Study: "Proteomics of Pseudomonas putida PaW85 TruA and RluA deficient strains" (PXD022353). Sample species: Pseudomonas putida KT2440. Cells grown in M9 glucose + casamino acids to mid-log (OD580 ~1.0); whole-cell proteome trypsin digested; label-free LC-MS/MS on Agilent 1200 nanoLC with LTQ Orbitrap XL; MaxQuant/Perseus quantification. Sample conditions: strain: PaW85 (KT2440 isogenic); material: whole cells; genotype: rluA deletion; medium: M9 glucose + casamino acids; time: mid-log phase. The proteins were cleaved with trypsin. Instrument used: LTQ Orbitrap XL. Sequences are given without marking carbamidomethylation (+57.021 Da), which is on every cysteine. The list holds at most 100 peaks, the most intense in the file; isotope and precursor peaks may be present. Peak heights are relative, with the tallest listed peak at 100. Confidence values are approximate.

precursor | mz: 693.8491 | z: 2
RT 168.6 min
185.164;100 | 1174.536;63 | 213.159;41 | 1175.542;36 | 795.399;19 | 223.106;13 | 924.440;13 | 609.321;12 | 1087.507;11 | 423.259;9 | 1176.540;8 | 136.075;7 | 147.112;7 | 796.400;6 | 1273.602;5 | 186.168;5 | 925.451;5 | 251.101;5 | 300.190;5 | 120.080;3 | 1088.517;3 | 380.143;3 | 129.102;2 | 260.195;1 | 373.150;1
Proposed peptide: IVSYEWGEYIK
Reliability: 50%
Close rivals: IVSYEWGEYLK, probability 50%
The sequence fits with Ile and with Leu.
Neutral mass: 1385.684 Da
Annotated peaks (first sequence): 147.112: y1, 260.195: y2, 423.259: y3, 609.321: y5, 795.399: y6, 924.440: y7, 1087.507: y8, 1174.536: y9, 1273.602: y10, 213.159: b2, 300.190: b3, 129.102: y1-H2O, 185.164: a2, 223.106: SY-CO internal, 251.101: SY internal, 373.150: EWG internal, 380.143: SYE internal, 136.075: imm. Y, 186.168: a2 M+1, 796.400: y6 M+1, 925.451: y7 M+1, 1088.517: y8 M+1, 1175.542: y9 M+1, 1176.540: y9 M+2